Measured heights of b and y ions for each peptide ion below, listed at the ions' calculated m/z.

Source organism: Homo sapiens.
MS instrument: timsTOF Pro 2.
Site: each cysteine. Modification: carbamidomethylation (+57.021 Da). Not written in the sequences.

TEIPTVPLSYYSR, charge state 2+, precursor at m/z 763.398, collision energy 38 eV
231.10(421) "b2"
344.18(636) "b3"
425.21(285) "y3"
542.28(290) "b5"
588.28(372) "y4"
641.35(229) "b6"
675.31(366) "y5"
788.39(165) "y6"
885.45(999) "y7"
984.51(259) "y8"
1085.56(200) "y9"
1182.62(366) "y10"

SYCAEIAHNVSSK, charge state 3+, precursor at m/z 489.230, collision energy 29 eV
321.18(886) "y3"
411.13(450) "b3"
420.25(563) "y4"
428.24(482) "y8^2"
492.76(747) "y9^2"
528.28(471) "y10^2"
534.29(730) "y5"
608.29(758) "y11^2"
671.35(549) "y6"
742.38(999) "y7"
855.47(574) "y8"
984.51(198) "y9"

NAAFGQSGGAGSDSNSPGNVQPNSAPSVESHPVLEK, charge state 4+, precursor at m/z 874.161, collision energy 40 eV
257.12(999) "b3"
389.24(657) "y3"
404.19(671) "b4"
585.36(734) "y5"
589.27(680) "b6"
611.33(994) "y11^2"
676.30(704) "b7"
690.36(657) "y13^2"
722.42(714) "y6"
747.38(661) "y14^2"
790.35(140) "b9"
795.91(844) "y15^2"
809.45(492) "y7"
859.94(420) "y16^2"
995.01(984) "y19^2"
1005.44(517) "b12"
1037.56(622) "y9"
1043.53(430) "y20^2"
1120.47(801) "b13"
1207.50(367) "b14"
1221.65(328) "y11"
1408.57(444) "b16"

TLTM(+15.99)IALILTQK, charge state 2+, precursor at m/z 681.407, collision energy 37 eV
376.22(999) "y3"
489.30(951) "y4"
715.47(979) "y6"
786.51(68) "y7"
899.59(609) "y8"

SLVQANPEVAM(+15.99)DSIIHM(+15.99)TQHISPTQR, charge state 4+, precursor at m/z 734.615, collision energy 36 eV
300.19(975) "b3"
428.25(385) "b4"
499.29(316) "b5"
501.28(378) "y4"
534.28(343) "y9^2"
588.31(454) "y5"
607.80(486) "y10^2"
613.33(631) "b6"
676.33(621) "y11^2"
701.39(423) "y6"
732.87(555) "y12^2"
789.41(337) "y13^2"
832.93(309) "y14^2"
838.45(347) "y7"
839.43(389) "b8"
890.44(555) "y15^2"
963.96(94) "y16^2"
966.51(999) "y8"
999.48(718) "y17^2"
1049.01(399) "y18^2"
1049.50(284) "b19^2"
1067.56(243) "y9"
1162.06(784) "y20^2"

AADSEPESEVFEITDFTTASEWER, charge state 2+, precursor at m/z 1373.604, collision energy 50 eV
490.24(574) "y3"
571.24(896) "b6"
619.28(356) "y4"
787.31(545) "b8"
878.40(999) "y7"
916.35(344) "b9"
1015.42(304) "b10"
1241.54(408) "y10"
1291.53(896) "b12"

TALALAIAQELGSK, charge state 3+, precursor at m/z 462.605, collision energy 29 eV
286.18(999) "b3"
357.21(840) "b4"
404.25(480) "y4"
470.30(761) "b5"
533.29(709) "y5"
541.33(467) "b6"
607.36(550) "y12^2"
661.35(405) "y6"
732.39(471) "y7"
916.51(352) "y9"

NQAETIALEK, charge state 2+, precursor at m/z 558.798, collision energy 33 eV
276.16(999) "y2"
314.15(362) "b3"
389.24(633) "y3"
460.28(460) "y4"
573.36(407) "y5"
674.41(691) "y6"
803.45(444) "y7"
874.49(485) "y8"

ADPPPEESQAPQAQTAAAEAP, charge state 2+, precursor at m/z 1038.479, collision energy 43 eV
387.19(771) "y4"
458.22(727) "y5"
607.27(626) "b6"
630.31(341) "y7"
736.31(702) "b7"
823.35(759) "b8"
951.41(999) "b9"
1022.44(854) "b10"
1054.52(449) "y11"
1318.59(538) "b13"
1446.65(506) "b14"

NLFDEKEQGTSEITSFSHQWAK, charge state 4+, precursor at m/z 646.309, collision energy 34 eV
218.15(794) "y2"
404.23(927) "y3"
495.74(693) "y8^2"
502.74(946) "b8^2"
532.29(440) "y4"
546.27(421) "y9^2"
602.81(731) "y10^2"
667.33(822) "y11^2"
710.85(244) "y12^2"
756.38(941) "y6"
761.37(999) "y13^2"
789.88(755) "y14^2"
853.91(655) "y15^2"
876.41(244) "b7"
903.45(291) "y7"
982.48(712) "y17^2"
990.48(401) "y8"
1047.00(378) "y18^2"
1091.53(291) "y9"

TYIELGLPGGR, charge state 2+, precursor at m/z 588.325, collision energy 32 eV
265.12(384) "b2"
378.20(347) "b3"
386.21(665) "y4"
499.30(349) "y5"
507.24(457) "b4"
556.32(999) "y6"
620.33(449) "b5"
669.40(736) "y7"
677.35(176) "b6"
790.43(119) "b7"
798.45(523) "y8"
911.53(716) "y9"